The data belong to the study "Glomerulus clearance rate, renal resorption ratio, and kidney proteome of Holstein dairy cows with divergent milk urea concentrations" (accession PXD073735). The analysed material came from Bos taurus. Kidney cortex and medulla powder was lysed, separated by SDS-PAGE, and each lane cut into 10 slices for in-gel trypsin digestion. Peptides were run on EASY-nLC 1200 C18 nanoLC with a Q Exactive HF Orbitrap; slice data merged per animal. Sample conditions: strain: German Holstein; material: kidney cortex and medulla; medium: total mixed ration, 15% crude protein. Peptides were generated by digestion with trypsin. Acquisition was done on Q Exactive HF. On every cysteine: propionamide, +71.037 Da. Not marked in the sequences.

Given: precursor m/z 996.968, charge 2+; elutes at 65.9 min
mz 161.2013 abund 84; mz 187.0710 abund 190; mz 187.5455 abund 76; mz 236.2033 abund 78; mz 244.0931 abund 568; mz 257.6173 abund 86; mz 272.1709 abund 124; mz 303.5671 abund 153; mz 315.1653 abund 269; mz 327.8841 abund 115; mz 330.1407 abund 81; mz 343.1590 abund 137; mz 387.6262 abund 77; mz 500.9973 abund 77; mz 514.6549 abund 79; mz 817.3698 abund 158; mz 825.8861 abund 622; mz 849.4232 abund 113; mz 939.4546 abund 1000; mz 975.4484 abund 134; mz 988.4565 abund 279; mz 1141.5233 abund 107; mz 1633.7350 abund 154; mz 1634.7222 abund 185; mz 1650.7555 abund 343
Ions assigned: y2 +PR = 272.1709, y12 = 1650.7555, y12^2 = 825.8861, y15^2 +AGV = 939.4546, b2 +DA = 187.0710, b3 +G = 244.0931, b4 +V = 343.1590, y6-NH3 = 849.4232, y8-NH3 = 1141.5233, y12-NH3 = 1633.7350, b8-H2O = 817.3698, a4 = 315.1653, p-NH3^2 = 988.4565
What it could be:
#1 DAGVPTYMYEFQYRPR, probability 90%
Molecular formula: C91H129N23O26S | Share of listed intensity explained: 77% | Cleavages seen: 5 of 15 | Protein's organism: Bos taurus | Measured neutral mass: 1991.921 Da | Residues whose order the peaks leave open: P5-R14, P15-R16